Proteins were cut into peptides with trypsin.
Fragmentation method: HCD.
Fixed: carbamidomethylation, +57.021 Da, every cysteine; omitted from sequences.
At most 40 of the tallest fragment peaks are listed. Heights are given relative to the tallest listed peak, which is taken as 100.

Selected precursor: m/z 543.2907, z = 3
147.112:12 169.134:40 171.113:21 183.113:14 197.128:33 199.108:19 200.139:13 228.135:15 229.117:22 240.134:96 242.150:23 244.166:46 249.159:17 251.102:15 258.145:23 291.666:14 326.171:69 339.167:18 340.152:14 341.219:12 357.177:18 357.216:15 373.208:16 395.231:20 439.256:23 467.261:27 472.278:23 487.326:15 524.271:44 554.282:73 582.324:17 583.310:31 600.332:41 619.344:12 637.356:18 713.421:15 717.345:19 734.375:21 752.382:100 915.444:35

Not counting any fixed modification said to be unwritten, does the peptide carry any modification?
No, there is none to report.

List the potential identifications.
1. PTPVELDYIQVEKP, 99%

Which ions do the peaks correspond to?
y2 (244.166); y3 (373.208); y4 (472.278); y5 (600.332); y6 (713.421); y6++ (357.216); b2 (199.108); b4 (395.231); b5 (524.271); b6 (637.356); b7 (752.382); b8 (915.444); y5-H2O (582.324); y5-NH3 (583.310); y5-H2O++ (291.666); b6-H2O (619.344); b7-H2O (734.375); a2 (171.113); int(PV-CO) (169.134); int(PV) (197.128); int(QV-CO) (200.139); int(QV) (228.135); int(VE) (229.117); int(EK-H2O) (240.134); int(IQ) (242.150); int(EK) (258.145); int(PVE) (326.171); int(QVE-H2O) (339.167); int(IQV) (341.219); int(QVE) (357.177); int(PVEL) (439.256); int(PVELD) (554.282); int(PVELDY) (717.345)